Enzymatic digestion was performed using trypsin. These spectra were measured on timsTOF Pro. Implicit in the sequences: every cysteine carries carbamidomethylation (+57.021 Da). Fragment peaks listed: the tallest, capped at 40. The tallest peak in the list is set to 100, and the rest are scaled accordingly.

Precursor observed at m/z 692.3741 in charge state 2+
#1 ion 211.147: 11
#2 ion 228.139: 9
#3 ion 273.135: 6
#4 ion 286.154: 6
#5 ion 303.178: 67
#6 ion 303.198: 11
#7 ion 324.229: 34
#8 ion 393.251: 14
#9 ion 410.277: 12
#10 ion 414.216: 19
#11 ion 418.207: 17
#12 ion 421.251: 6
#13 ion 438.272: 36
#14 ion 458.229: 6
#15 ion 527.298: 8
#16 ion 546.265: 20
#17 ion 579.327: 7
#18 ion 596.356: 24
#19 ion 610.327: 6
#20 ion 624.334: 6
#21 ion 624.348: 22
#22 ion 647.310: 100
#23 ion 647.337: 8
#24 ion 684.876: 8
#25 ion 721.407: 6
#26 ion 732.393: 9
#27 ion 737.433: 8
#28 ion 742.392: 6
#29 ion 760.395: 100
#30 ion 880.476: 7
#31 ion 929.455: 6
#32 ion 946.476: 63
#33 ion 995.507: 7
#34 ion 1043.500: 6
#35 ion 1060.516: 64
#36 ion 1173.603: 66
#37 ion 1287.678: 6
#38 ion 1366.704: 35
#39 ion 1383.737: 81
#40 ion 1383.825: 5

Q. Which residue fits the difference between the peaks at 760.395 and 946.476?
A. A residue mass of 186.079, that of tryptophan (W), matches the observed gap of 186.081.

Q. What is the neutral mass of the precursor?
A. Subtract 1.00728 from the m/z and multiply the result by 2: 1382.734 Da.

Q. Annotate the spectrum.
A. y6 (760.395), y5 (647.310), precursor (1383.737), y2 (303.178), y9 (1173.603), y8 (1060.516), y7 (946.476), b4 (438.272), b3 (324.229), a5 (596.356), b5 (624.348), y4 (546.265), LNW internal (414.216), y3 (418.207), a4 (410.277), b2 (211.147), b6 (737.433), ILNW internal (527.298), y2-NH3 (286.154), y6-H2O (742.392), y8-NH3 (1043.500), y7-NH3 (929.455), b4-NH3 (421.251)

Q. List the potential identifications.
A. PILNWLTQDQR - very strong

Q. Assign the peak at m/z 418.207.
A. m/z: 418.207 | Ion: y3 | Description: the last 3 residues (DQR), charge 1+